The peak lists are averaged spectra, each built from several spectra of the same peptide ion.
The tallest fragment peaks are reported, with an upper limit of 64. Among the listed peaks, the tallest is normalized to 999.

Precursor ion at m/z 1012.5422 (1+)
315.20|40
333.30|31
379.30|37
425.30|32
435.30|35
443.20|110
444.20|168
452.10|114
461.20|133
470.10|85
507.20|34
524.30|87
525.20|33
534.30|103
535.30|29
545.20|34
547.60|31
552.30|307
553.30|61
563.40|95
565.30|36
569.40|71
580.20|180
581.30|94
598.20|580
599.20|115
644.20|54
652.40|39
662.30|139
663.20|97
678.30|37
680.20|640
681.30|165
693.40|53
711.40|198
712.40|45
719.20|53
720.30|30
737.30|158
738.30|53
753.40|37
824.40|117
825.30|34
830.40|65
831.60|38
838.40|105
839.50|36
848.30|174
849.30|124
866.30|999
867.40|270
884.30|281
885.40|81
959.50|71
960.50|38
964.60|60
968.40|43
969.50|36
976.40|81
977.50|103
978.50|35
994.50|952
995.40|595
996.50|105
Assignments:
866.30,b8
994.50,precursor-H2O
680.20,b6
598.20,y5
552.30,b5
867.40,b8 M+1
711.40,y6
580.20,y5-H2O
848.30,b8-H2O
681.30,b6 M+1
737.30,b7
662.30,b6-H2O
461.20,y4
824.40,y7
599.20,y5 M+1
443.20,y4-H2O
838.40,a8
534.30,b5-H2O
524.30,a5
553.30,b5 M+1
738.30,b7 M+1
712.40,y6 M+1
825.30,y7 M+1
535.30,b5-H2O M+1
Proposed sequence: STLIHQGEK
Confidence in the match: confident
Could also be: nothing close
PTMs: none | Source protein: DNA-binding transcriptional dual regulator CRP (crp, P0ACJ8) | Residues: 28-36

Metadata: Source organism: Escherichia coli. Fragmentation was carried out by CID. Fragment tolerance: 0.5 m/z.